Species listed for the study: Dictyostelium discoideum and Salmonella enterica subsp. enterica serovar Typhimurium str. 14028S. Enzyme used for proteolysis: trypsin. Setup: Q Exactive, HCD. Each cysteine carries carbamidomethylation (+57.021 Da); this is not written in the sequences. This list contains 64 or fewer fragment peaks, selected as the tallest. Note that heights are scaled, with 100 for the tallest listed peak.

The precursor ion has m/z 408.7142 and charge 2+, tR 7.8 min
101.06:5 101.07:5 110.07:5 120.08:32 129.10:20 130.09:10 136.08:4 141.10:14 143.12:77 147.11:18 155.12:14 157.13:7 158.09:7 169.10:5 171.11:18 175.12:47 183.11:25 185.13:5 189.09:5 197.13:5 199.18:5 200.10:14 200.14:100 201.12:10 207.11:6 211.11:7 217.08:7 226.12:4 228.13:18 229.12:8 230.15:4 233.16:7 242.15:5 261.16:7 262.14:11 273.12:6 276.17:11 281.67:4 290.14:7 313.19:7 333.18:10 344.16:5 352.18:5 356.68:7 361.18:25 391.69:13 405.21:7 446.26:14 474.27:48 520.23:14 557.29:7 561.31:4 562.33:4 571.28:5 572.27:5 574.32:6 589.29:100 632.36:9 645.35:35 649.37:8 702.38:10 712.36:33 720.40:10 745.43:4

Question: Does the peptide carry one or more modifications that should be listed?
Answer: No, nothing to report.

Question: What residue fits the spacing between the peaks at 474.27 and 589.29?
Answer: Gap of 115.02 observed, consistent with residue mass 115.03 for aspartate (D).

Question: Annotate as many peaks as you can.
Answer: y1+ at 175.12, y2+ at 290.14, y3+ at 361.18, y4+ at 474.27, y5+ at 589.29, b2+ at 228.13, y1-NH3+ at 158.09, y2-NH3+ at 273.12, y3-NH3+ at 344.16, y5-H2O+ at 571.28, y5-NH3+ at 572.27, b2-NH3+ at 211.11, a2+ at 200.14, internal LA-CO at 157.13, internal LA at 185.13, internal LD-CO at 201.12, internal LD at 229.12

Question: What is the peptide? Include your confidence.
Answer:
  NLDLADR (99%)

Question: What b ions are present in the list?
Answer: b2.

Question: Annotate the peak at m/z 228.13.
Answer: Ion b2+ is the peak at m/z 228.13: the first 2 residues (NL), charge 1+.

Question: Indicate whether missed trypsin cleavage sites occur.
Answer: No.